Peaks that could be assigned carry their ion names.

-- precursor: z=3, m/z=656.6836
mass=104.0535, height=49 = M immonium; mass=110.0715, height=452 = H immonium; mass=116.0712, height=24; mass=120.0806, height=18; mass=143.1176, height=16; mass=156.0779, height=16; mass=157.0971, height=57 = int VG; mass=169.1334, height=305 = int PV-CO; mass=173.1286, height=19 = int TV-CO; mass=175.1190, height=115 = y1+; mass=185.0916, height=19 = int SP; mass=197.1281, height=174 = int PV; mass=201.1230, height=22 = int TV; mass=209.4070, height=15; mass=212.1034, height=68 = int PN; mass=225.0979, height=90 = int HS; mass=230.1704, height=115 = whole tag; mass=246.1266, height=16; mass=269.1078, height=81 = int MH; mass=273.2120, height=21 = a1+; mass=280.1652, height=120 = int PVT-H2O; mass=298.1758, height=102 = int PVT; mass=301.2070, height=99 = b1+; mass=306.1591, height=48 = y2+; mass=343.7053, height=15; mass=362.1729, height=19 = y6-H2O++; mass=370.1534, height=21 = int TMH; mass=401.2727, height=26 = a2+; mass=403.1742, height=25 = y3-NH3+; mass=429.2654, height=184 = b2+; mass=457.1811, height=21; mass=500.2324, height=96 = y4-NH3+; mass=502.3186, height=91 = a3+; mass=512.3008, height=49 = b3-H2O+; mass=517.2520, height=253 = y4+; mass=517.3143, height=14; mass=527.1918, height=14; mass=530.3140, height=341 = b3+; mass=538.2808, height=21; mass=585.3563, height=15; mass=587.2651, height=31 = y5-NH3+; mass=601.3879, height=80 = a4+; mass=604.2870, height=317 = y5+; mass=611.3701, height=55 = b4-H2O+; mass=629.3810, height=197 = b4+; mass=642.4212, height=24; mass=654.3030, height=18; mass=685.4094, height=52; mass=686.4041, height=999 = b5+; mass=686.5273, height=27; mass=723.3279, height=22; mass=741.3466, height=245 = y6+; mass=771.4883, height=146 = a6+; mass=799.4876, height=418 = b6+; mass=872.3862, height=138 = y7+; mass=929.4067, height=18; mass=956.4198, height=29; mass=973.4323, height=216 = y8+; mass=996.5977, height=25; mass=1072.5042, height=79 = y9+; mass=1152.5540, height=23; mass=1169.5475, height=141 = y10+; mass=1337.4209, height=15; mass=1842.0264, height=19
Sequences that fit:
1. (tmt)-AQTVGLPVTMHSPNMR | high, 99%
Formula: C81[13C]4H143N24[15N]O24S2; Mass error: +0.3 ppm; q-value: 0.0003; From protein: Serine/threonine-protein kinase SIK2 (SIK2, Q9H0K1); Organism: Homo sapiens

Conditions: Organism of origin: Homo sapiens. Sample conditions: material: lysate mix of HEK293, K-562, HepG2 cells and placenta; method: kinobeads pull-down, TMT labelled. The protease here was trypsin.